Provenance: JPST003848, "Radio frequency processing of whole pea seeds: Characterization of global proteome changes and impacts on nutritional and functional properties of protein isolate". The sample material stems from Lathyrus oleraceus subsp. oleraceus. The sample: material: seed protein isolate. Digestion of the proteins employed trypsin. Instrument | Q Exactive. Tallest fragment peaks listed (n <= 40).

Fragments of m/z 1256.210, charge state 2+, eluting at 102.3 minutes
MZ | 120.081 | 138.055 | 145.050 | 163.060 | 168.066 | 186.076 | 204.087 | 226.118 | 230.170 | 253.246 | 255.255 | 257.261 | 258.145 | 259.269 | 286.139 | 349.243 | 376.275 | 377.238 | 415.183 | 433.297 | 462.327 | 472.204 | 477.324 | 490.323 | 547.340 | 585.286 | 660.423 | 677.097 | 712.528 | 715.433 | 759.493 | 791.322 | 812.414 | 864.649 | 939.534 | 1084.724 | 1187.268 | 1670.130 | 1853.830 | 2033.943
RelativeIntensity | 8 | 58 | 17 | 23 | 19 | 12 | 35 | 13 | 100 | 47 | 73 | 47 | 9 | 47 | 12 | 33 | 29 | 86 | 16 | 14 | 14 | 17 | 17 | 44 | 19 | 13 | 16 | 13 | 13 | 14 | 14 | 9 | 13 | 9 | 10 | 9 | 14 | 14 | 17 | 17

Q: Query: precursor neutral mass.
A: 2510.405 Da, i.e. (m/z − 1.00728) × 2.

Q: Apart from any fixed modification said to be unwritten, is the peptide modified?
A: Yes, it bears a TMT 6/10/11-plex tag on the N-terminus and a TMT 6/10/11-plex tag on K18.

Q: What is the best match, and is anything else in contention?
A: [+229.1629]-FLPQYTDADFILVVLNGK[+229.1629]
Est. probability: 99%

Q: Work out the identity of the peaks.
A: 120.081 imm F, 230.170 intact tag, 349.243 a1, 376.275 y1, 377.238 b1, 433.297 y2, 462.327 a2, 490.323 b2, 547.340 y3, 660.423 y4, 715.433 b4, 759.493 y5, 1084.724 y8